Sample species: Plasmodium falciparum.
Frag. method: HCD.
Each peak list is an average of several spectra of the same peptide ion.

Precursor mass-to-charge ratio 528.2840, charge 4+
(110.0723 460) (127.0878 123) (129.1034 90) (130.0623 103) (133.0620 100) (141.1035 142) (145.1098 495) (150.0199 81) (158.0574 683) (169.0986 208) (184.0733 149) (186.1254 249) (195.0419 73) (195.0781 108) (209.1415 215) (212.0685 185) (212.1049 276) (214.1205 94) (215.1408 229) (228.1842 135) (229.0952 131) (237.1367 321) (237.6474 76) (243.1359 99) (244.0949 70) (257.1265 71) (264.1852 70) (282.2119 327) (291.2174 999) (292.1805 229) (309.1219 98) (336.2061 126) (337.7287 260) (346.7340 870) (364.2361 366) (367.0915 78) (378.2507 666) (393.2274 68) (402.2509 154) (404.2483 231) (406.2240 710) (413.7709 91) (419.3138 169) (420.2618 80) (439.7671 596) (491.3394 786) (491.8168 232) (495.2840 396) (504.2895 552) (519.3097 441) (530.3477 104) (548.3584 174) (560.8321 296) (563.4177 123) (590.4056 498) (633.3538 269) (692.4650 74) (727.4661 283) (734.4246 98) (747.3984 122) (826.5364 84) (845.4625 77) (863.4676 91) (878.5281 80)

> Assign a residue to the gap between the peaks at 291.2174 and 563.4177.
The observed gap, 272.2003, agrees with the residue mass of lysine (K) with an iTRAQ 4-plex tag, 272.1970.

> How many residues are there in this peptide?
The peptide has 14 residues.

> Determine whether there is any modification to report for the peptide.
Yes. To be listed: an iTRAQ 4-plex tag on the N-terminus, an iTRAQ 4-plex tag on K13 and an iTRAQ 4-plex tag on K14.

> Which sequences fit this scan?
(+144.10)-FNLNNNELEADEK(+144.10)K(+144.10)
Reliability: 0.99
Competing matches: none

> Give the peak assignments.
{"291.2174": "y1", "346.7340": "y3^2+", "406.2240": "b2", "439.7671": "y5^2+", "504.2895": "y6^2+", "145.1098": "intact tag", "519.3097": "b3", "495.2840": "y6-H2O^2+", "282.2119": "y2^2+", "560.8321": "y7^2+", "633.3538": "b4", "337.7287": "y3-H2O^2+", "404.2483": "y4^2+", "215.1408": "internal-EL-CO", "292.1805": "b1", "402.2509": "internal-EK(+144.10)", "229.0952": "internal-NN", "563.4177": "y2", "747.3984": "b5", "243.1359": "internal-EL", "878.5281": "y5", "692.4650": "y3", "264.1852": "a1", "244.0949": "internal-NE"}

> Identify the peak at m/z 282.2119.
The peak at m/z 282.2119 is assigned to y2^2+, which represents the last 2 residues (KK), charge 2+.

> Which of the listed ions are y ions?
y1, y2, y3, y4, y5, y6 and y7.

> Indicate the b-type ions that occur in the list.
b1, b2, b3, b4 and b5.